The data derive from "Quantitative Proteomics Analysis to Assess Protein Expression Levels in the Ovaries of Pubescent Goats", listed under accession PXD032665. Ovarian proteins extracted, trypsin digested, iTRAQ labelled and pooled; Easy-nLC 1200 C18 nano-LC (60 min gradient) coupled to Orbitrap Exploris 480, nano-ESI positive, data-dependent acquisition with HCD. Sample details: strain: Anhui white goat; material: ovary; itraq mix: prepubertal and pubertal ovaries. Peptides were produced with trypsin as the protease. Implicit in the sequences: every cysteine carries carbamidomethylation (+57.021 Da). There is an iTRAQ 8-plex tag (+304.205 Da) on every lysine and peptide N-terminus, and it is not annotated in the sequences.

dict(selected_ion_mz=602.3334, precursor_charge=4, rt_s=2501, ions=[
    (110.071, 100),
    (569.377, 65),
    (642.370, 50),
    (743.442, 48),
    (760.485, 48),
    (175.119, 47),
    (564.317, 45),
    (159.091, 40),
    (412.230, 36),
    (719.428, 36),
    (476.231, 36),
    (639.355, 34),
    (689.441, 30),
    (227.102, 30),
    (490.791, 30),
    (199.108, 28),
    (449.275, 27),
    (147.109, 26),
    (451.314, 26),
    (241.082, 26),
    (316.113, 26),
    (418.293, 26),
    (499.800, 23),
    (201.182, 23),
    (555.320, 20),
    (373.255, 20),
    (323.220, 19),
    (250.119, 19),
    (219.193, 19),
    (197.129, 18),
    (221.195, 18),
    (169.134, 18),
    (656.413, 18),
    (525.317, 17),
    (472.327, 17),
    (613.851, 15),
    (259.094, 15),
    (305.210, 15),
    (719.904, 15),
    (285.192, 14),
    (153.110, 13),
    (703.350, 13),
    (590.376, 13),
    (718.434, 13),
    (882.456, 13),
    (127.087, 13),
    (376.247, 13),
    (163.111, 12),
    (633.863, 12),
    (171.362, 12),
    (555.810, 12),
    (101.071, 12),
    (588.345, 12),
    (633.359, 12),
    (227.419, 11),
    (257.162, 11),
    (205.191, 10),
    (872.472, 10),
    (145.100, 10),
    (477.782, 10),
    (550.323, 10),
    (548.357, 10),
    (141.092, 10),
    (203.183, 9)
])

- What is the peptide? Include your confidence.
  {"ITAVAHTEVGPGPESSPVVVR": "99%"}

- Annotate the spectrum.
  [(175.119, "y1 +R"), (373.255, "y3 +VV"), (472.327, "y4 +V"), (569.377, "y5 +P"), (285.192, "y5^2"), (656.413, "y6 +S"), (743.442, "y7 +S"), (872.472, "y8 +E"), (418.293, "b1 +I"), (590.376, "b3 +TA"), (689.441, "b4 +V"), (760.485, "b5 +A"), (449.275, "b6^2 +H"), (499.800, "b7^2 +T"), (564.317, "b8^2 +E"), (613.851, "b9^2 +V"), (642.370, "b10^2 +G"), (257.162, "y2-17"), (490.791, "b7-18^2"), (555.320, "b8-18^2"), (633.359, "b10-18^2"), (169.134, "internal PV-28"), (197.129, "internal PV"), (199.108, "internal PE-28"), (227.102, "internal PE"), (110.071, "Imm-H"), (305.210, "intact tag"), (633.863, "b10-18^2 iso1")]

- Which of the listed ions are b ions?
  b1, b3, b4, b5, b6, b7, b8, b9 and b10.